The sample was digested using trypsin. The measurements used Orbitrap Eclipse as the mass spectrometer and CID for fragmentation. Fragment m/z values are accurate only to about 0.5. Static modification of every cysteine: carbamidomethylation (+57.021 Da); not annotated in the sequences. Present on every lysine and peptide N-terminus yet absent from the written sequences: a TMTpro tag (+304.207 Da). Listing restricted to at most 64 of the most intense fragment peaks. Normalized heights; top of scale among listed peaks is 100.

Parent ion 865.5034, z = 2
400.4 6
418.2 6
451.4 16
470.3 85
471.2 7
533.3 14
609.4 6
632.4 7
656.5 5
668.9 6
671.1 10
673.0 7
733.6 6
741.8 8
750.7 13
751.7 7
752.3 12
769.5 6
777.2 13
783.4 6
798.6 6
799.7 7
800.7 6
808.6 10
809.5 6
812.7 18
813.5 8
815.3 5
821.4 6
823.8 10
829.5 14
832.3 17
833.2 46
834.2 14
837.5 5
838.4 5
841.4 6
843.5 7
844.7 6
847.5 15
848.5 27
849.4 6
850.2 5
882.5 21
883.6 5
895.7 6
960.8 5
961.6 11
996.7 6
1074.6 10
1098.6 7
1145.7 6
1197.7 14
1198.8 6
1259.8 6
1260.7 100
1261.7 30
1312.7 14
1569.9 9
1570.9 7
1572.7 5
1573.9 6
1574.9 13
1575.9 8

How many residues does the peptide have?
Length: 13 residues.

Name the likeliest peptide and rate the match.
1) LDVTDLLADPVVR (secure)

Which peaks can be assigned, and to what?
470.3 = y4, 769.5 = y7, 882.5 = y8, 1098.6 = y10, 1197.7 = y11, 1312.7 = y12, 418.2 = b1, 533.3 = b2, 632.4 = b3, 733.6 = b4, 848.5 = b5, 961.6 = b6, 1074.6 = b7, 1145.7 = b8, 1260.7 = b9, 752.3 = y7-NH3, 471.2 = y4 isotope, 849.4 = b5 isotope, 883.6 = y8 isotope, 1198.8 = y11 isotope, 1261.7 = b9 isotope

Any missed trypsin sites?
There are none.

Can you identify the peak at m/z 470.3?
At m/z 470.3: y4, corresponding to the last 4 residues (PVVR), charge 1+.